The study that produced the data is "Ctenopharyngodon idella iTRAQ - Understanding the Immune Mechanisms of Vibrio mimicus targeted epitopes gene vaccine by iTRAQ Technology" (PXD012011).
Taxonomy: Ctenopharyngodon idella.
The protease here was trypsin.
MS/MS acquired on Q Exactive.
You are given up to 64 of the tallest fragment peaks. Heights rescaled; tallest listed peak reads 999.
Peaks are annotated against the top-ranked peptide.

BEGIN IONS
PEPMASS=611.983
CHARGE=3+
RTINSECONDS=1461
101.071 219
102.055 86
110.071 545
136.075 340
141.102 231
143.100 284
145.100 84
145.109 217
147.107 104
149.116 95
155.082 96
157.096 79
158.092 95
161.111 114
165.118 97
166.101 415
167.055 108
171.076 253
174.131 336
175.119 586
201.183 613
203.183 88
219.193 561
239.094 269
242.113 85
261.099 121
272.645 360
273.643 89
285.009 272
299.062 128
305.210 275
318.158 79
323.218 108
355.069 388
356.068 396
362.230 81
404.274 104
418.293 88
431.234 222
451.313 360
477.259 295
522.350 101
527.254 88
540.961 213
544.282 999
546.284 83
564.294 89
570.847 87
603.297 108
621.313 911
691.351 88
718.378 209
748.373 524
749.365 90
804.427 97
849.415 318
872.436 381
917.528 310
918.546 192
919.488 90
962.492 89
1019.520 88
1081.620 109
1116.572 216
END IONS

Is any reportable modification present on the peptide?
Yes. Mods: an iTRAQ 8-plex tag on the N-terminus and oxidation on P12.

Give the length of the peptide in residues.
Its length is 17 residues.

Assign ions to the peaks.
175.119 -> y1 +R, 431.234 -> y5, 544.282 -> y6 +P[+15.9949], 272.645 -> y6²⁺, 691.351 -> y7 +F, 748.373 -> y8 +G, 849.415 -> y9 +T, 962.492 -> y10 +L, 1019.520 -> y11 +G, 1116.572 -> y12 +P, 362.230 -> b1 +[+304.2054]-G, 477.259 -> b2 +D, 564.294 -> b3 +S, 621.313 -> b4 +G, 718.378 -> b5 +P, 872.436 -> b7 +PG, 158.092 -> y1-NH3, 527.254 -> y6-NH3, 546.284 -> b3-H2O, 603.297 -> b4-H2O, 242.113 -> int SGP, 305.210 -> whole tag

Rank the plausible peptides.
[+304.2054]-GDSGPPGLTGFP[+15.9949]GAAGR
Reliability: probable

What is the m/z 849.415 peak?
You are looking at y9 at m/z 849.415, which corresponds to the last 9 residues (TGFPGAAGR), charge 1+.

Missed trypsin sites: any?
Missed cleavages: none.